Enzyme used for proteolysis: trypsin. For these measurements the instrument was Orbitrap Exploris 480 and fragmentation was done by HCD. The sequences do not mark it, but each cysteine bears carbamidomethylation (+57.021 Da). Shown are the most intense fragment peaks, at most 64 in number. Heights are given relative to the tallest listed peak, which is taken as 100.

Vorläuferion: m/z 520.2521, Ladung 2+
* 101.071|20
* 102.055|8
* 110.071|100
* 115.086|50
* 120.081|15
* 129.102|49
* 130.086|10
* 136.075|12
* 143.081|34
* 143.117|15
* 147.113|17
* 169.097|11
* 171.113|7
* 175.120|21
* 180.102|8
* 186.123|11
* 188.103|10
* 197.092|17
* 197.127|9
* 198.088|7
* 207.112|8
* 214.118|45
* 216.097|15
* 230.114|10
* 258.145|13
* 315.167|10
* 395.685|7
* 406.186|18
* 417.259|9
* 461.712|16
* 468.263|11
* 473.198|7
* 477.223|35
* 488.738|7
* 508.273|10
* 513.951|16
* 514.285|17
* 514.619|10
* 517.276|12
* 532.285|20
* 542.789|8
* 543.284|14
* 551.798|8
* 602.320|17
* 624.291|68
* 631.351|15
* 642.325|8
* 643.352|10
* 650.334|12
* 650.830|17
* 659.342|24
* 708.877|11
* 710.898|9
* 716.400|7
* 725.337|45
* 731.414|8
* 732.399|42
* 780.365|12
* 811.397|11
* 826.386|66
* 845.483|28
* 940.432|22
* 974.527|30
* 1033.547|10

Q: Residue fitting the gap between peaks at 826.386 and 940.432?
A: The separation is 114.046, consistent with asparagine (N) at residue mass 114.043.

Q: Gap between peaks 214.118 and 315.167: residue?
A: The difference is 101.049, which corresponds to threonine (T), residue mass 101.048.

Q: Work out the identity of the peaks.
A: 175.120 y1 +R, 406.186 y3 +AC, 477.223 y4 +A, 624.291 y5 +F, 725.337 y6 +T, 826.386 y7 +T, 940.432 y8 +N, 214.118 b2 +VN, 315.167 b3 +T, 461.712 y8-18^2, 197.092 b2-17, 186.123 a2, 120.081 imm F

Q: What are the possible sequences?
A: VNTTFAACR - 99%

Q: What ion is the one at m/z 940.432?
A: Ion: y8. m/z: 940.432. Corresponds to the last 8 residues (NTTFAACR), charge 1+.

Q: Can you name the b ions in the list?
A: b2 and b3.

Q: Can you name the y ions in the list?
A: y1, y3, y4, y5, y6, y7 and y8.